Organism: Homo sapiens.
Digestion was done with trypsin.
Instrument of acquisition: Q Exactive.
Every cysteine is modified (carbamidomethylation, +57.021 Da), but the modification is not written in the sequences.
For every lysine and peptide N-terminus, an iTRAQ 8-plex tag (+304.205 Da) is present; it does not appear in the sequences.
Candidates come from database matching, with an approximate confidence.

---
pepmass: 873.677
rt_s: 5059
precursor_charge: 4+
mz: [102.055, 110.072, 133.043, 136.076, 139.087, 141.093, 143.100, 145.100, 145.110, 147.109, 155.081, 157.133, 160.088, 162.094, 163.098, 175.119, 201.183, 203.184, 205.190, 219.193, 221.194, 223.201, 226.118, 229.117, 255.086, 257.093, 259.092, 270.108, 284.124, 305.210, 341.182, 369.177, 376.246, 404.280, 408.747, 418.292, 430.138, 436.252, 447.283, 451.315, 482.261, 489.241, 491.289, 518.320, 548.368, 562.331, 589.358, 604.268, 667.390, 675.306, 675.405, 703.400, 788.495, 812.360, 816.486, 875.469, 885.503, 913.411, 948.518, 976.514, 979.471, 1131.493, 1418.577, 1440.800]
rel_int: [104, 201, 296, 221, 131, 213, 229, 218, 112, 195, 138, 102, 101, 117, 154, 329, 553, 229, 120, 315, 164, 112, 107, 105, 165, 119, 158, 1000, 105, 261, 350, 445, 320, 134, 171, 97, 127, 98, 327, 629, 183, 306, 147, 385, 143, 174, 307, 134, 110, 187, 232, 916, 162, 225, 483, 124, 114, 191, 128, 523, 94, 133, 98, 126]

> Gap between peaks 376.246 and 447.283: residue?
The step is 71.037; alanine (A) has residue mass 71.037 and matches it.

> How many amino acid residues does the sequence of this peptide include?
Residues: 31.

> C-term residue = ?
R, arginine.

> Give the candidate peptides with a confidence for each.
AAAANLCPGDVILAIDGFGTESMTHADAQDR - confident

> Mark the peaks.
imm(E) = 102.055 | imm(H) = 110.072 | imm(C(cam)) = 133.043 | y1 = 175.119 | internal-PGD = 270.108 | cleaved tag = 305.210 | internal-PGDV = 369.177 | b1 = 376.246 | internal-CPGD = 430.138 | b2 = 447.283 | internal-PGDVI = 482.261 | y4 = 489.241 | b3 = 518.320 | b4 = 589.358 | y5 = 604.268 | y6 = 675.306 | a5 = 675.405 | b5 = 703.400 | a6 = 788.495 | y7 = 812.360 | b6 = 816.486 | y8 = 913.411 | a7 = 948.518 | b7 = 976.514 | y10 = 1131.493 | y13 = 1418.577

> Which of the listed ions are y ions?
y1, y4, y5, y6, y7, y8, y10 and y13.